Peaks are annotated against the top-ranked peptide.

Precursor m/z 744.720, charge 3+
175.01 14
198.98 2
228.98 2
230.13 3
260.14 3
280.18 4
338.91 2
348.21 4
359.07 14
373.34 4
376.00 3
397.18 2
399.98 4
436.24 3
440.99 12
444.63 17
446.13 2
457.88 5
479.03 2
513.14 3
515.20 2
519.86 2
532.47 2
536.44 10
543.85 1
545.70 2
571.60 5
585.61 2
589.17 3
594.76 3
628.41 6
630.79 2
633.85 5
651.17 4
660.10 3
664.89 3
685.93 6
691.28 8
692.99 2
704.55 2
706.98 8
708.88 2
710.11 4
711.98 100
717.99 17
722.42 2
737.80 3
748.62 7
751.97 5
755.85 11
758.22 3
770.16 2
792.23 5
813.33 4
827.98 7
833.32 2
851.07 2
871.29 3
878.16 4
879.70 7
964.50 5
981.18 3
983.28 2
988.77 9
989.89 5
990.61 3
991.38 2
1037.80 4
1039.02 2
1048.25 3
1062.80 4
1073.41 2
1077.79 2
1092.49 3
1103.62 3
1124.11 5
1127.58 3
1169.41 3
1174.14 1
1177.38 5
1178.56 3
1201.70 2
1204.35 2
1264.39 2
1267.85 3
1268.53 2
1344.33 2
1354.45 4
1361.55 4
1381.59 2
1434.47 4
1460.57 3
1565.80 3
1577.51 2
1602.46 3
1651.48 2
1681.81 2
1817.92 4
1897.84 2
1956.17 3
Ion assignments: 175.01 y1, 359.07 y3, 722.42 y6, 964.50 y8, 1177.38 y10, 589.17 y10(2+), 444.63 b3(2+), 1169.41 b5, 1268.53 b6, 1381.59 b7, 691.28 b7(2+), 755.85 b8(2+), 1361.55 y12-98, 536.44 b5-98(2+), 706.98 b8-98(2+), 711.98 p-98(3+), 1178.56 y10 M+1
Top hit: [TMT6plex]-K[TMT6plex]WDS[Phospho]NVIETFDIAR, confident
Modified residues: a TMT 6/10/11-plex tag on the N-terminus, a TMT 6/10/11-plex tag on K1 and phosphorylation on S4 | Calculated mass: 2231.1393 Da | Share of listed intensity explained: 42% | Protein match: START domain-containing protein 10 (STARD10, Q9Y365) | Protein positions: 94-107 | Residues whose order the peaks leave open: K1-D3, T9-D11, I12-A13

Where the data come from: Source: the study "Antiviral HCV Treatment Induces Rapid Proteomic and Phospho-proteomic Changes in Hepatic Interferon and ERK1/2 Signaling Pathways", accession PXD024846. The sample was prepared from Homo sapiens. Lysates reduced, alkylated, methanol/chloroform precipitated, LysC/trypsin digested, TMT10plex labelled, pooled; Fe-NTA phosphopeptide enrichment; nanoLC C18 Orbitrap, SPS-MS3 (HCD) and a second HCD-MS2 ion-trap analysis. Conditions of this sample: material: liver biopsy; clinical group: chronic hepatitis C virus infection; treatment: before and after direct-acting antiviral therapy mixed in TMT plex. Acquisition instrument: Orbitrap Fusion. Low-resolution MS/MS; allow 0.5 m/z on fragment masses.